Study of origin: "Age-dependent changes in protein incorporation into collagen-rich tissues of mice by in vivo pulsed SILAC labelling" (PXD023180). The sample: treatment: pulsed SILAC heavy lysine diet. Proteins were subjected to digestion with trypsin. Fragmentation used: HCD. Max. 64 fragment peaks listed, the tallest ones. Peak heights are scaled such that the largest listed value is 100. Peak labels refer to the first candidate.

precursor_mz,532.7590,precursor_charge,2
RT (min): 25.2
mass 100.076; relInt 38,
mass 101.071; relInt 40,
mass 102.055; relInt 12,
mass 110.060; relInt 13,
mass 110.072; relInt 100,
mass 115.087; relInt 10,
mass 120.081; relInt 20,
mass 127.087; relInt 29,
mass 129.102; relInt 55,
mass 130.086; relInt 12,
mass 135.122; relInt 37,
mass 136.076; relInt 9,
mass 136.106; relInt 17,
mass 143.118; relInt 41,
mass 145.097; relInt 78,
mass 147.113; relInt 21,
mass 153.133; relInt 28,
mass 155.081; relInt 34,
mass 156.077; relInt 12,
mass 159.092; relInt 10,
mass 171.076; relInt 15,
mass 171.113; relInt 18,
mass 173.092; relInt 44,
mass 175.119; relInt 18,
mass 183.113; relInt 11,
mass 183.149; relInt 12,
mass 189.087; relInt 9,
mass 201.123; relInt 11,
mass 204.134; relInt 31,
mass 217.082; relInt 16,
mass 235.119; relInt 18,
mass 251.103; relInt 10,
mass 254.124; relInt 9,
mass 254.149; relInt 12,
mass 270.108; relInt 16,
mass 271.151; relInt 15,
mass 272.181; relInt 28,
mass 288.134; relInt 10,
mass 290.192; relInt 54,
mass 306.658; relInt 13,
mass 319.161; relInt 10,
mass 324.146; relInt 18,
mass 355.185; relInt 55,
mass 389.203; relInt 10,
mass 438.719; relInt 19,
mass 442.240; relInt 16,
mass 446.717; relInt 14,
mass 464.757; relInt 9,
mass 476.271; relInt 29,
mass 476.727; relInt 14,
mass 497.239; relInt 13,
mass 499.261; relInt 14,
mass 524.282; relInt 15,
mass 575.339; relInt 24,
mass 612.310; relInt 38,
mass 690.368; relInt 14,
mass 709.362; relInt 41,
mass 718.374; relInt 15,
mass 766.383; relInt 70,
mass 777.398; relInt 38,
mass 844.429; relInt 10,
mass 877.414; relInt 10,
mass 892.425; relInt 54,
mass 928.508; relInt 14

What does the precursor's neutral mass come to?
A neutral mass of 1063.503 Da follows from (m/z − 1.00728) × 2.

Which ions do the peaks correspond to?
153.133 -> y_1, 290.192 -> y_2, 476.271 -> y_3, 575.339 -> y_4, 690.368 -> y_5, 777.398 -> y_6, 389.203 -> y_6²⁺, 892.425 -> y_7, 446.717 -> y_7²⁺, 497.239 -> y_8²⁺, 173.092 -> b_2, 135.122 -> y_1-H2O, 136.106 -> y_1-NH3, 272.181 -> y_2-H2O, 155.081 -> b_2-H2O, 270.108 -> b_3-H2O, 145.097 -> a_2, 110.072 -> imm. H, 159.092 -> imm. W

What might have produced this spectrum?
ATDSDVWHK[Label:13C(6)]
Probability correct: 0.99
Other possibilities: none

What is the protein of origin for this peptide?
Titin (Ttn, A2ASS6), residues 15613 to 15621.

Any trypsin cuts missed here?
No, none.